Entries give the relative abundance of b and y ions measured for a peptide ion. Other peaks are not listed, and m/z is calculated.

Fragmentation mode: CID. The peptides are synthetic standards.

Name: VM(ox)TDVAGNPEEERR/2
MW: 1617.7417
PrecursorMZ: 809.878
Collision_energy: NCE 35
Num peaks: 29
247.111 1 b2
331.220 10 y2
348.159 1 b3
460.263 7 y3
463.186 2 b4
465.225 1 y7(2+)
493.736 2 y8(2+)
529.255 4 y9(2+)
562.254 1 b5
578.789 100 y10(2+)
589.305 7 y4
633.291 1 b6
636.302 5 y11(2+)
686.826 5 y12(2+)
690.313 1 b7
722.822 1 b13(2+)
760.344 2 y13(2+)
815.401 1 y6
901.408 1 b9
929.444 1 y7
986.465 3 y8
1030.451 1 b10
1057.502 1 y9
1156.571 2 y10
1159.494 2 b11
1271.597 1 y11
1288.536 4 b12
1372.645 1 y12
1444.637 2 b13

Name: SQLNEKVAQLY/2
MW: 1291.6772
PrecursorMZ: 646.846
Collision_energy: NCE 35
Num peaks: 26
182.081 1 y1
216.098 12 b2
295.165 29 y2
329.182 9 b3
361.216 1 y6(2+)
400.219 1 b7(2+)
423.224 8 y3
435.738 2 b8(2+)
443.225 5 b4
494.261 7 y4
499.767 22 b9(2+)
539.301 9 y9(2+)
556.309 100 b10(2+)
572.267 22 b5
593.329 4 y5
603.330 1 y10(2+)
700.362 7 b6
721.424 12 y6
799.431 17 b7
850.467 8 y7
870.468 23 b8
964.510 19 y8
998.527 50 b9
1077.594 22 y9
1111.611 4 b10
1205.652 1 y10

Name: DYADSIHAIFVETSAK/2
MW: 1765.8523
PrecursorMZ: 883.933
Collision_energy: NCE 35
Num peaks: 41
279.098 3 b2
305.182 5 y3
350.135 4 b3
406.230 9 y4
437.190 2 b8(2+)
465.162 5 b4
483.269 2 y9(2+)
535.272 11 y5
551.798 14 y10(2+)
552.194 11 b5
567.267 3 b10(2+)
608.340 6 y11(2+)
616.801 3 b11(2+)
634.341 14 y6
651.856 11 y12(2+)
665.278 7 b6
681.322 5 b12(2+)
709.370 16 y13(2+)
731.846 3 b13(2+)
744.888 17 y14(2+)
775.362 10 b14(2+)
781.409 44 y7
802.337 30 b7
810.881 7 b15(2+)
826.420 54 y15(2+)
873.374 21 b8
894.493 27 y8
965.530 52 y9
986.458 31 b9
1102.589 100 y10
1133.526 11 b10
1215.673 13 y11
1232.595 15 b11
1302.705 12 y12
1361.637 14 b12
1417.732 7 y13
1462.685 4 b13
1488.769 2 y14
1549.717 2 b14
1620.754 3 b15
1651.833 1 y15

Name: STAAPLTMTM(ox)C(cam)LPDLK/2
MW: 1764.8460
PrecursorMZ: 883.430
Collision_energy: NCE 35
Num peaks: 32
260.124 5 b3
260.197 5 y2
331.161 5 b4
375.224 1 y3
428.214 1 b5
472.277 39 y4
497.241 1 y8(2+)
541.298 3 b6
585.361 4 y5
613.285 2 y10(2+)
642.346 2 b7
718.353 100 y12(2+)
745.391 10 y6
753.872 23 y13(2+)
773.386 3 b8
789.390 5 y14(2+)
874.434 11 b9
892.427 4 y7
993.474 18 y8
1021.469 2 b10
1124.515 14 y9
1181.500 2 b11
1225.562 19 y10
1294.584 32 b12
1338.647 2 y11
1391.637 1 b13
1435.699 41 y12
1506.664 5 b14
1506.736 5 y13
1577.774 1 y14
1619.748 4 b15
1678.821 1 y15

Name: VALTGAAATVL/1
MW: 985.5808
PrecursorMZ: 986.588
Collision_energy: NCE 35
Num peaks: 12
385.245 1 b4
442.266 1 b5
474.292 1 y5
513.303 2 b6
545.329 1 y6
584.340 6 b7
602.351 1 y7
655.377 21 b8
703.398 3 y8
756.425 20 b9
816.483 3 y9
855.493 100 b10

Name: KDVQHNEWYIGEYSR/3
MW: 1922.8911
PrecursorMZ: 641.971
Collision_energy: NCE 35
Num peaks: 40
213.111 1 y3(2+)
236.132 1 b4(2+)
244.129 3 b2
262.151 1 y2
306.143 1 y5(2+)
343.198 1 b3
361.683 4 b6(2+)
362.685 4 y6(2+)
425.214 9 y3
426.204 17 b7(2+)
444.217 2 y7(2+)
471.256 2 b4
519.244 24 b8(2+)
537.256 4 y8(2+)
554.257 13 y4
600.775 53 b9(2+)
601.777 62 y9(2+)
608.315 6 b5
611.278 100 y5
657.317 57 b10(2+)
658.799 15 y10(2+)
685.828 11 b11(2+)
722.358 2 b6
724.362 57 y6
727.328 8 y11(2+)
750.349 9 b12(2+)
791.358 1 y12(2+)
831.881 3 b13(2+)
840.892 11 y13(2+)
851.401 7 b7
875.397 2 b14(2+)
887.426 30 y7
1037.480 4 b8
1073.505 10 y8
1200.543 4 b9
1202.548 2 y9
1313.627 1 b10
1316.591 1 y10
1370.649 1 b11
1453.650 1 y11

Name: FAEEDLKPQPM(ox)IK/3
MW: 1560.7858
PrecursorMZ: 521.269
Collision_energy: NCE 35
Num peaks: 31
147.113 1 y1
204.120 1 y3(2+)
219.113 19 b2
252.646 1 y4(2+)
260.197 1 y2
316.675 1 y5(2+)
348.155 5 b3
365.202 8 y6(2+)
407.232 1 y3
417.206 1 b7(2+)
429.249 8 y7(2+)
477.198 3 b4
504.285 4 y4
529.761 1 b9(2+)
543.305 11 y9(2+)
592.225 7 b5
607.826 22 y10(2+)
632.344 1 y5
672.347 100 y11(2+)
705.309 2 b6
707.866 38 y12(2+)
708.347 38 b12(2+)
729.396 11 y6
833.404 1 b7
857.491 1 y7
930.457 1 b8
970.575 1 y8
1058.515 1 b9
1085.602 1 y9
1155.568 1 b10
1214.645 1 y10

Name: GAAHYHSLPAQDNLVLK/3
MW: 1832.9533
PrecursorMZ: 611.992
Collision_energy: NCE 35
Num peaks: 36
200.103 1 b3
260.197 1 y2
319.146 1 b6(2+)
337.162 1 b4
359.265 1 y3
362.662 4 b7(2+)
415.243 1 y7(2+)
419.204 15 b8(2+)
467.730 4 b9(2+)
472.349 1 y4
499.287 100 y9(2+)
503.249 5 b10(2+)
555.830 4 y10(2+)
567.278 3 b11(2+)
586.392 3 y5
599.346 1 y11(2+)
624.791 1 b12(2+)
637.284 3 b6
667.875 1 y12(2+)
681.813 1 b13(2+)
701.419 5 y6
724.316 3 b7
738.355 3 b14(2+)
749.407 2 y13(2+)
787.889 4 b15(2+)
817.936 1 y14(2+)
829.478 9 y7
837.400 35 b8
844.431 5 b16(2+)
853.455 2 y15(2+)
900.515 4 y8
997.568 26 y9
1005.490 1 b10
1110.652 1 y10
1197.684 1 y11
1334.743 1 y12

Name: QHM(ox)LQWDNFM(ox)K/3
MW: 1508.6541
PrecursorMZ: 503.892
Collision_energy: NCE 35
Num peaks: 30
147.113 2 y1
207.084 1 b3(2+)
221.112 1 y3(2+)
263.626 12 b4(2+)
266.125 2 b2
278.133 2 y4(2+)
294.148 4 y2
327.655 47 b5(2+)
335.647 6 y5(2+)
413.160 8 b3
420.695 30 b6(2+)
428.687 46 y6(2+)
441.217 12 y3
478.208 19 b7(2+)
492.716 100 y7(2+)
526.244 20 b4
535.230 6 b8(2+)
549.258 2 y8(2+)
555.260 35 y4
608.764 3 b9(2+)
622.776 5 y9(2+)
654.303 28 b5
670.286 59 y5
682.282 25 b10(2+)
691.305 2 y10(2+)
840.382 3 b6
856.366 81 y6
955.409 1 b7
984.424 1 y7
1097.508 1 y8

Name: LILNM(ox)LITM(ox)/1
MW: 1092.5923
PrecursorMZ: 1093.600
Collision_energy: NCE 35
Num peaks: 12
340.259 2 b3
380.185 2 y3
454.302 3 b4
493.269 6 y4
601.338 40 b5
640.304 10 y5
714.422 80 b6
754.347 20 y6
827.506 100 b7
867.431 43 y7
928.554 47 b8
980.516 1 y8

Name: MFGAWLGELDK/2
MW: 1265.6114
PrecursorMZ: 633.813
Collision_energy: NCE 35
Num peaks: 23
262.140 4 y2
279.116 21 b2
281.148 1 y5(2+)
336.138 22 b3
375.224 8 y3
407.175 14 b4
430.729 1 y7(2+)
466.248 1 y8(2+)
494.759 1 y9(2+)
504.266 7 y4
561.288 58 y5
568.293 17 y10(2+)
593.254 16 b5
674.372 42 y6
706.338 26 b6
763.360 3 b7
860.451 64 y7
892.402 4 b8
931.488 9 y8
988.510 100 y9
1005.486 4 b9
1120.513 5 b10
1135.578 14 y10

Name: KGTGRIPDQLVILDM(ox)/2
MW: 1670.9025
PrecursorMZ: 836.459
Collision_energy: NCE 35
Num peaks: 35
281.080 6 y2
287.171 1 b3
344.193 1 b4
394.164 7 y3
413.233 1 b8(2+)
477.262 1 b9(2+)
500.294 3 b5
507.248 8 y4
533.804 7 b10(2+)
583.338 15 b11(2+)
606.317 2 y5
613.378 9 b6
639.880 39 b12(2+)
693.376 1 y12(2+)
696.422 27 b13(2+)
710.431 1 b7
719.401 2 y6
743.900 1 y13(2+)
753.936 100 b14(2+)
772.411 6 y14(2+)
825.458 17 b8
847.459 3 y7
953.516 5 b9
962.486 1 y8
1059.539 6 y9
1066.600 8 b10
1165.669 26 b11
1172.623 1 y10
1278.753 21 b12
1328.724 1 y11
1385.746 1 y12
1391.837 5 b13
1486.793 1 y13
1506.864 2 b14
1543.815 2 y14

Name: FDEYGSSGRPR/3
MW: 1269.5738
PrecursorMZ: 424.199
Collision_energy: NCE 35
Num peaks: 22
136.589 1 y2(2+)
175.119 1 y1
214.640 1 y3(2+)
243.151 1 y4(2+)
263.103 17 b2
272.172 1 y2
286.667 1 y5(2+)
330.183 1 y6(2+)
358.694 27 y7(2+)
392.145 5 b3
440.225 34 y8(2+)
485.294 1 y4
504.746 100 y9(2+)
548.738 1 b10(2+)
555.209 2 b4
562.260 25 y10(2+)
572.326 1 y5
612.230 1 b5
659.358 1 y6
699.262 1 b6
716.380 1 y7
786.294 1 b7